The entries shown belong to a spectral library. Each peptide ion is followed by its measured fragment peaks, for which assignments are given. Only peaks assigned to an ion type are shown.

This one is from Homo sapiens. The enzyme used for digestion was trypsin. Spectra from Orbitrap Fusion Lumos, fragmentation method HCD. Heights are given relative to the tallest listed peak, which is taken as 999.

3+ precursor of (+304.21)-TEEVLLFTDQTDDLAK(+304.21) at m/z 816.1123
120.081	189	Imm-F
217.081	64	int. TD
244.092	65	int. DQ
249.123	50	int. FT
305.214	62	tag ion
332.108	65	int. TDD
345.140	79	int. TDQ
406.262	42	b1
451.320	730	y1
460.167	42	int. DQTD
492.209	33	int. FTDQ
522.357	781	y2
535.305	47	b2
635.441	190	y3
664.348	397	b3
735.421	72	a4
750.468	165	y4
763.416	766	b4
848.502	51	a5
865.495	212	y5
876.500	999	b5
961.588	37	a6
966.543	175	y6
989.584	678	b6
1077.577	51	y7-NH3
1108.658	34	a7
1136.652	179	b7
1209.627	40	y8
1237.701	49	b8
1310.675	39	y9
1311.680	39	y9 M+1
1352.727	63	b9
1353.730	70	b9 M+1
Assignment confidence: 99%

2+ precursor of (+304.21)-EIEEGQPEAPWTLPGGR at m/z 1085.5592
305.213	152	tag ion
369.188	285	y4-NH3
386.214	706	y4
406.261	190	a1
434.257	837	b1
499.299	200	y5
547.341	319	b2
676.383	406	b3
805.425	423	b4
862.446	220	b5
883.477	450	y8
954.514	542	y9
962.508	188	a6
990.505	999	b6
1180.608	602	y11
1216.597	184	b8
1287.639	365	b9
1365.687	337	y13
1366.690	558	b10-H2O
1494.731	251	y14
1495.735	374	y14 M+1
1623.772	181	y15
1624.775	351	y15 M+1
Assignment confidence: 99%

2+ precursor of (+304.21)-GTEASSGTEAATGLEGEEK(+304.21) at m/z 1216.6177
305.214	207	tag ion
362.236	211	b1
451.320	865	y1
463.283	233	b2
580.362	533	y2
592.326	623	b3
663.363	569	b4
709.404	146	y3
750.395	519	b5
766.426	999	y4
837.427	283	b6
894.449	159	b7
895.467	473	y5
995.495	305	b8
1008.552	218	y6
1065.573	720	y7
1096.541	155	a9
1124.538	630	b9
1166.622	756	y8
1195.575	716	b10
1207.612	939	precursor-H2O++
1237.659	629	y9
1266.612	742	b11
1308.696	566	y10
1367.659	362	b12
1424.681	284	b13
1437.740	213	y11
1537.764	325	b14
1595.805	234	y13
1666.804	320	b15
1682.838	212	y14
1769.871	260	y15
1852.870	172	b17
1981.917	166	b18
Assignment confidence: 99%